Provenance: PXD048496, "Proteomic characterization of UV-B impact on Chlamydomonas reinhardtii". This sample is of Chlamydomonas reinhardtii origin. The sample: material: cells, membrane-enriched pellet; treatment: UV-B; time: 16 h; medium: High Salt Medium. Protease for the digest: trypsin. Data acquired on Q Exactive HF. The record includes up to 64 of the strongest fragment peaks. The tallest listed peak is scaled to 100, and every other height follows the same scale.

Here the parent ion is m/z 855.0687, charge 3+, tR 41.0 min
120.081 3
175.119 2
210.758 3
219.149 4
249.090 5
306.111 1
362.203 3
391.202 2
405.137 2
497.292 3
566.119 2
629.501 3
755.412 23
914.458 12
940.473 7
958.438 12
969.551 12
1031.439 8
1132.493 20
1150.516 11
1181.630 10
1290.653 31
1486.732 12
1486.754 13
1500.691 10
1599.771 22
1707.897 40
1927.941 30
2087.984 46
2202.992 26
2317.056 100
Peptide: FVNDC(cam)TNLVQEQRYEEYVTR
P(correct): 90%
Mods: carbamidomethylation on C5 | Molecular formula: C110H167N31O38S | Error: +1.3 ppm | Intensity explained: 53% | Bonds covered: 7 of 19 | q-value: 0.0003 | Precursor neutral mass: 2562.184 Da | Stretches of unproven order: F1-V2, T6-L8, Q10-T19
Ions assigned: 2317.056: y18 | 2087.984: y16 | 1927.941: y15 | 2202.992: y17 | 1599.771: y12 | 1150.516: y18-NH3++ | 1500.691: y11 | 219.149: a2 | 120.081: immonium F | 175.119: y1